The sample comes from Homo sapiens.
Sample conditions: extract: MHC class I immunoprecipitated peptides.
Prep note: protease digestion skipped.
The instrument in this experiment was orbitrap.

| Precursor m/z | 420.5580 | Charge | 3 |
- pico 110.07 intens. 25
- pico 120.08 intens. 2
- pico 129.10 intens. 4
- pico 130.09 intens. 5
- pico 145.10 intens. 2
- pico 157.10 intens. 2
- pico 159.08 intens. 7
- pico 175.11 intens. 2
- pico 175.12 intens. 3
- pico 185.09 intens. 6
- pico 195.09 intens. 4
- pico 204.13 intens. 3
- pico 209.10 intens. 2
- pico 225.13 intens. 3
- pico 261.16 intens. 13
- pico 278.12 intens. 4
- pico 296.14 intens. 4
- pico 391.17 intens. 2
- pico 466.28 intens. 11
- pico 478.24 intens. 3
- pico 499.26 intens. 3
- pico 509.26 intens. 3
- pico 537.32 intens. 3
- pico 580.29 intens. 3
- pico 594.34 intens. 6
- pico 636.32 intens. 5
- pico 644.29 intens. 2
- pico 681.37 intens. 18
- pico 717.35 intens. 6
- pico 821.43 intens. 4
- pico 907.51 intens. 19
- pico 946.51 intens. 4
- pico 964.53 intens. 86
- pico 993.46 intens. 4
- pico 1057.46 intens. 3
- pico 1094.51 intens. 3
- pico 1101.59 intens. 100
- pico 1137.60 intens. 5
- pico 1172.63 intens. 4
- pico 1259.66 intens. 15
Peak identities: 466.28 is y4; 907.51 is y8; 964.53 is y9 +G; 1101.59 is y10 +H; 1172.63 is y11 +A; 159.08 is b2 +SA; 296.14 is b3 +H; 278.12 is b3-18; 1259.66 is prec; 195.09 is internal HG; 209.10 is internal AH; 110.07 is H immonium
Best match: SAHGPTSRPPPR
Confidence: 90%
Molecular formula: C53H86N20O16
Monoisotopic mass: 1258.6531 Da
Matched intensity: 70%
Bond coverage: 5 of 11
Species: Homo sapiens
Neutral mass: 1258.652 Da